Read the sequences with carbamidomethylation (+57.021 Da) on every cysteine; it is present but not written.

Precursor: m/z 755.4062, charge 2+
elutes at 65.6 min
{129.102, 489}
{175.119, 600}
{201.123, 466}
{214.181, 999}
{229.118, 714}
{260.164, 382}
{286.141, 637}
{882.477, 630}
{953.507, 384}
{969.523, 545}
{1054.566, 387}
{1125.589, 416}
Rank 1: DLGVATATVHADLAR [very strong]
Chemical formula: C64H108N20O22 | Share of listed intensity explained: 64% | Backbone bonds with an ion: 7 of 14 | Observed mass: 1508.798 Da
Peaks accounted for:
ion	m/z
y1	175.12
a2	201.12
b2	229.12
b3	286.14
y8	882.48
y9	953.51
y10	1054.57
y11	1125.59

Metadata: Organism of origin: Microbacterium sp. LEw-1055. Conditions of this sample: strain: Viu22. Proteins were digested with trypsin. Spectra were acquired on Q Exactive HF.